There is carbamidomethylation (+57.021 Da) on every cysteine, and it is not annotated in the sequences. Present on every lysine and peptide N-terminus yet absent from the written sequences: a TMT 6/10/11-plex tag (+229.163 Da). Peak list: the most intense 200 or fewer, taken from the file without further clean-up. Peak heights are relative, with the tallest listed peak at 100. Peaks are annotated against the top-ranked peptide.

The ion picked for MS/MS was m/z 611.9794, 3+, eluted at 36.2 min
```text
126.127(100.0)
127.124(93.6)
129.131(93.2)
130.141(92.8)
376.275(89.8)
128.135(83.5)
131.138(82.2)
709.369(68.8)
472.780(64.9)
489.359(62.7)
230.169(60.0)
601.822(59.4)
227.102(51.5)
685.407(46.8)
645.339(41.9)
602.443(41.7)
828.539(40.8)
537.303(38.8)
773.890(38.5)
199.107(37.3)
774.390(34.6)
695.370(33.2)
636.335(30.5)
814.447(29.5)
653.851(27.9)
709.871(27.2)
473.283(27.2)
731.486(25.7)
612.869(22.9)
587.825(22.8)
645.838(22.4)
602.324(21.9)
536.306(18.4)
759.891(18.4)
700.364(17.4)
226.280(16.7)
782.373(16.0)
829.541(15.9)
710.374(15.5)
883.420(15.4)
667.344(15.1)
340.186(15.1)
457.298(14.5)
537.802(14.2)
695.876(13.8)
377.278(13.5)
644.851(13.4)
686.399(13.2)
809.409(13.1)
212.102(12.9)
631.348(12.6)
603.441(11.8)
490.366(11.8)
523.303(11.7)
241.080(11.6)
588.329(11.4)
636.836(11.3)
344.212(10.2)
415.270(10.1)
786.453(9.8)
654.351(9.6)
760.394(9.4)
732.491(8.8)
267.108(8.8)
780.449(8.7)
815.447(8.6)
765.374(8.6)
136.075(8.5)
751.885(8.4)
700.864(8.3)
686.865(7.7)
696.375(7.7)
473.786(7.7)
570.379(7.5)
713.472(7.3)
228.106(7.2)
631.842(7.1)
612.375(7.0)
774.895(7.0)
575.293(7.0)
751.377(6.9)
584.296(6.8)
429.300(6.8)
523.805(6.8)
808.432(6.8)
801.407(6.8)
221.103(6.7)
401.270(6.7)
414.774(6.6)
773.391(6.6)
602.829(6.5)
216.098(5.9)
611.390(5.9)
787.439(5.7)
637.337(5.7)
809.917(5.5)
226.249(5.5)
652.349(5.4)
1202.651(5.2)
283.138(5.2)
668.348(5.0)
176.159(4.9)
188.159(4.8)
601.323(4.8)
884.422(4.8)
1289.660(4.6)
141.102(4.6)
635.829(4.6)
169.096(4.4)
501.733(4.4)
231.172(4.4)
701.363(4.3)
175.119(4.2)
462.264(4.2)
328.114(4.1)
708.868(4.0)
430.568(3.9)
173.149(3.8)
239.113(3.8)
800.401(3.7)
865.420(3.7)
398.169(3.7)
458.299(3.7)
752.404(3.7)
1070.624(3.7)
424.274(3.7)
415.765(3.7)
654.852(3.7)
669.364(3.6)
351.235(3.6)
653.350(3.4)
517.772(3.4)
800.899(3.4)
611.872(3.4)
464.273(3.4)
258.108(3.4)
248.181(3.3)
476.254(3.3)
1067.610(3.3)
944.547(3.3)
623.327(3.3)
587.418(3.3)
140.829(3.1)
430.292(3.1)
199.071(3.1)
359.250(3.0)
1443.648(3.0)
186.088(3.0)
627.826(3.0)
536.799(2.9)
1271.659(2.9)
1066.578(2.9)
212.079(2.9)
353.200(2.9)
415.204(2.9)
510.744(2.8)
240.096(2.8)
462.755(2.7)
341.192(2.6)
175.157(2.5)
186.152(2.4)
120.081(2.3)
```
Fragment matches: tag reporter = 126.13, tag reporter = 127.12, tag reporter = 128.14, tag reporter = 129.13, tag reporter = 130.14, tag reporter = 131.14, whole tag = 230.17, whole tag iso1 = 231.17, b1 = 344.21, y1-NH3 = 359.25, y1 = 376.28, y1 iso1 = 377.28, a2 = 429.30, b2 = 457.30, b2 iso1 = 458.30, b6^2 = 476.25, y6-H2O^2 = 501.73, y6^2 = 510.74, b7-H2O^2 = 517.77, y2 = 536.31, b3 = 570.38, b8-H2O^2 = 575.29, b8^2 = 584.30, y3 = 667.34, y3 iso1 = 668.35, b4 = 685.41, y4 = 782.37, a5 = 786.45, b5 = 814.45, b5 iso1 = 815.45, y5 = 883.42, y5 iso1 = 884.42
Peptide: NLLDEHTDMCK, high
Mods: only the fixed ones
Elemental formula: C71[13C]8H130N18[15N]2O25S2
Theoretical neutral mass: 1832.9167 Da
Intensity explained: 38%
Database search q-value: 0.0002
From protein: Ral GTPase-activating protein subunit alpha-1 (RALGAPA1, Q6GYQ0)
Residues: 549-559

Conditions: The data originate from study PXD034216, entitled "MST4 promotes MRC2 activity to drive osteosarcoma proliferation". Species of origin: Homo sapiens. The sample: strain: SaOS-2; material: osteosarcoma cells; tmt mix: MST4 overexpression and empty vector control, three replicates each. The enzyme used for digestion was trypsin. These are HCD spectra acquired on Orbitrap Fusion.